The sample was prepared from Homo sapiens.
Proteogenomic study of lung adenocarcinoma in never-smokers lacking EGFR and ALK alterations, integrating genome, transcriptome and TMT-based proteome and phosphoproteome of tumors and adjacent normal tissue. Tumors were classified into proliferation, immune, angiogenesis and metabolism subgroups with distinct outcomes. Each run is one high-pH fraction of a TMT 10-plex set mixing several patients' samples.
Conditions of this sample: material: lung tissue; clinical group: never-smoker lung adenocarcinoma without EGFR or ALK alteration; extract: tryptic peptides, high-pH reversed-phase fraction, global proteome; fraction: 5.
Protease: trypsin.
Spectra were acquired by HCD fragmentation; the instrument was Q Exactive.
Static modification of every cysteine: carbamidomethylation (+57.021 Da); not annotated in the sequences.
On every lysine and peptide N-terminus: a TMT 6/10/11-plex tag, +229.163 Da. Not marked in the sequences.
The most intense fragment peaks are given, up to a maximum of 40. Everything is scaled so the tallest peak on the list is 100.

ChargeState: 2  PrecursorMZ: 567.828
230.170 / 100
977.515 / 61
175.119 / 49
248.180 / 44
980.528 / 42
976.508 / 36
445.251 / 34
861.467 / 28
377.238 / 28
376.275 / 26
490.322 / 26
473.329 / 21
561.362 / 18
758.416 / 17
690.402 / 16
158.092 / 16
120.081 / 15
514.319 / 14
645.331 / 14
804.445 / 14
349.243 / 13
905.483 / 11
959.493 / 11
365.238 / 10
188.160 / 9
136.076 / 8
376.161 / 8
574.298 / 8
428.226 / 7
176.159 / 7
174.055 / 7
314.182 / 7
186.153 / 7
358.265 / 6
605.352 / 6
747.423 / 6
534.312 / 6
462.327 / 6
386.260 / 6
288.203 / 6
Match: FLAEGGGVR [99%]
Modified residues: only the fixed ones
Theoretical neutral mass: 1133.6396 Da
Bonds covered: 8 of 8
Source protein: Fibrinogen alpha chain (FGA, P02671)
Protein positions: 27-35
Neutral mass: 1133.641 Da
Specificity: one end was not made by the enzyme
Stretches of unproven order: none
Fragment annotation:
y(1): 175.119
y(5): 445.251
y(6): 574.298
y(7): 645.331
y(8): 758.416
b(1): 377.238
b(2): 490.322
b(3): 561.362
b(4): 690.402
b(5): 747.423
b(6): 804.445
b(7): 861.467
y(1)-NH3: 158.092
y(3)-NH3: 314.182
y(5)-NH3: 428.226
a(1): 349.243
a(2): 462.327
Imm-F: 120.081
intact tag: 230.170